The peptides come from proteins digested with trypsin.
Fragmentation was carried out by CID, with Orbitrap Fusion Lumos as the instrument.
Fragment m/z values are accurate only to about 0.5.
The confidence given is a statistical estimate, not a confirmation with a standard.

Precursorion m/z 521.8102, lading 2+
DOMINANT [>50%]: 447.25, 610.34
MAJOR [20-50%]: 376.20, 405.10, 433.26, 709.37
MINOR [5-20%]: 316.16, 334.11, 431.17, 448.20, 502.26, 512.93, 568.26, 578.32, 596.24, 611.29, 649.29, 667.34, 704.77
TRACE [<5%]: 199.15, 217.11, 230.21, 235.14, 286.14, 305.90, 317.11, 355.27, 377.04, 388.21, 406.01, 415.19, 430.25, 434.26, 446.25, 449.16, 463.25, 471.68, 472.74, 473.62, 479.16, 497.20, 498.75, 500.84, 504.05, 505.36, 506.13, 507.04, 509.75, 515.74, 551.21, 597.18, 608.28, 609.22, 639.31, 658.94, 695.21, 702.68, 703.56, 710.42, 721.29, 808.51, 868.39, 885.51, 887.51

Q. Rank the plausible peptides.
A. FSVVYAK(tmt)
Conf.: 0.99

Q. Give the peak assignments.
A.
235.14  b2
316.16  b3-H2O
334.11  b3
355.27  y4^2
376.20  y1
377.04  y1 M+1
405.10  y5^2
415.19  b4-H2O
433.26  b4
434.26  b4 M+1
447.25  y2
512.93  precursor-H2O^2
568.26  a5
578.32  b5-H2O
596.24  b5
597.18  b5 M+1
610.34  y3
611.29  y3 M+1
649.29  b6-H2O
667.34  b6
709.37  y4
710.42  y4 M+1
808.51  y5